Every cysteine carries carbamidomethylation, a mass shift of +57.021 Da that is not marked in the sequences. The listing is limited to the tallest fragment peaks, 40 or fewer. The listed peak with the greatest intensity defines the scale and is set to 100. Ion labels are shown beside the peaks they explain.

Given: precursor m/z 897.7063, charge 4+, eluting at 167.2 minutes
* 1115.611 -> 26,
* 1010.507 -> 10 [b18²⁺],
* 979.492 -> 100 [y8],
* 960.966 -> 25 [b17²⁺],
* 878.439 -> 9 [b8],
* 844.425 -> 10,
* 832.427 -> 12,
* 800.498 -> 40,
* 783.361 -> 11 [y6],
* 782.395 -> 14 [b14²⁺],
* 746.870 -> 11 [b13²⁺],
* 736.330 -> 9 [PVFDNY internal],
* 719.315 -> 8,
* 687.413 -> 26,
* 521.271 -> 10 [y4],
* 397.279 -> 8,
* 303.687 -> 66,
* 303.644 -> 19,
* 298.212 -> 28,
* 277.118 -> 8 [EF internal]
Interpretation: VKAQNAHEPEFLQAVEEVFESLIPVFDNYPK, probable, 90%
PTMs: none
Chemical formula: C166H247N39O50
Theoretical neutral mass: 3586.7984 Da
Bond coverage: 8 of 30
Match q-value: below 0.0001
Observed mass: 3586.796 Da

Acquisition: Organism of origin: Streptococcus mutans serotype C. Sample conditions: material: cytoplasmic membrane; medium: Terleckyj defined medium; genotype: wild type. The proteins underwent trypsin digestion. The peptides were measured on Q Exactive HF.